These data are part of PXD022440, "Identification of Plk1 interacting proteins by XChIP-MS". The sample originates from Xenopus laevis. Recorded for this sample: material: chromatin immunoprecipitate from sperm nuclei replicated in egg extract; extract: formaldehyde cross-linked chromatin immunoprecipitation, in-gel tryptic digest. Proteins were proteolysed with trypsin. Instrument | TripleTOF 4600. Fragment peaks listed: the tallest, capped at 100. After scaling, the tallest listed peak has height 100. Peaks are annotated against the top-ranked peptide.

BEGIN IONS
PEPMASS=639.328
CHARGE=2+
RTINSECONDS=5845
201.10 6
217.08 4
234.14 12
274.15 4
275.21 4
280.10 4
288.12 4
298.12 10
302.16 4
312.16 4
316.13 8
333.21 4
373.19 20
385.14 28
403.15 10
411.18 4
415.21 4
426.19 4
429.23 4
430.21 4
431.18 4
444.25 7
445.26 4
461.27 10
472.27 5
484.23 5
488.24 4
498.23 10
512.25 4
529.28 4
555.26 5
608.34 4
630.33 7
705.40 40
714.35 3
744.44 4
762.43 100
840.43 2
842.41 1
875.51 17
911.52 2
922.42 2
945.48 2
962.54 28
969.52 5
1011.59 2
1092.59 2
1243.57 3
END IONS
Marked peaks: y2 +SK = 234.14 | y4 +QV = 461.27 | y5 +F = 608.34 | y6 +P = 705.40 | y7 +G = 762.43 | y8 +L = 875.51 | y9 +S = 962.54 | b4 = 403.15 | y4-17 = 444.25 | y7-17^2 = 373.19 | b4-18 = 385.14 | b5-18 = 498.23 | a3 = 288.12 | p-18^2 = 630.33
Likeliest peptide: DAESLGPFQVSK [99%]
Modifications: none | Explained intensity: 69% | Protein: Electron transfer flavoprotein subunit beta (XELAEV_18036318mg, A0A974HDC5) | Residues: 94-105 | Taxon: Xenopus laevis | Precursor neutral mass: 1276.641 Da